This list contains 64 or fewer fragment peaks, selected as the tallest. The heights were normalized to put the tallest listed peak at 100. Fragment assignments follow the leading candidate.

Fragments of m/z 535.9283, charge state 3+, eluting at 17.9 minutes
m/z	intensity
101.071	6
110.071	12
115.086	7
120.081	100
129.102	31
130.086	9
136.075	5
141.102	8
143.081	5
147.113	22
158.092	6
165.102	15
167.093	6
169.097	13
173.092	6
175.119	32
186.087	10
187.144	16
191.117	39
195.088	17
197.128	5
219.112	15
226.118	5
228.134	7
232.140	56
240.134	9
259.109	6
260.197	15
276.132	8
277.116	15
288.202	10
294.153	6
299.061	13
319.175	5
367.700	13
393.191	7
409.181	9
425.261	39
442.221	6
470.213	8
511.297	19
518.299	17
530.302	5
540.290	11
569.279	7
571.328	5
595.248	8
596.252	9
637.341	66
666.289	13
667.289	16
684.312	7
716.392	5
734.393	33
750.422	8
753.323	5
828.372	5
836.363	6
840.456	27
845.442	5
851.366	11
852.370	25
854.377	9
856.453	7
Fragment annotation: y1+ = 175.12; y2+ = 288.20; y3+ = 425.26; y4+ = 540.29; y5+ = 637.34; y5++ = 319.18; y6+ = 734.39; y6++ = 367.70; b2+ = 276.13; b4+ = 470.21; b5+ = 569.28; b6+ = 684.31; y1-NH3+ = 158.09; b2-NH3+ = 259.11; b6-NH3+ = 667.29; b7-H2O+ = 753.32; b8-H2O+ = 854.38; a4+ = 442.22; int(GH-CO) = 167.09; int(QG) = 186.09; int(GH) = 195.09; int(GHV) = 294.15; int(GHVD) = 409.18; imm(Q) = 101.07; imm(H) = 110.07; imm(F) = 120.08
Candidates, best first: {"FQGHVDSTPPDHLR": "99%"}
Chemical formula: C70H104N22O22; Calculated mass: 1604.7696 Da; Precursor error: -4.0 ppm; Observed mass: 1604.763 Da; Order not fixed by the main ion series: F1-Q2, G3-H4, S7-T8

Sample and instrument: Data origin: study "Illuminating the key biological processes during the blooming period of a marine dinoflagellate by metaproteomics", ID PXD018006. The specimen is from Prorocentrum donghaiense. Digestion protease: trypsin. Acquired on Q Exactive HF with HCD.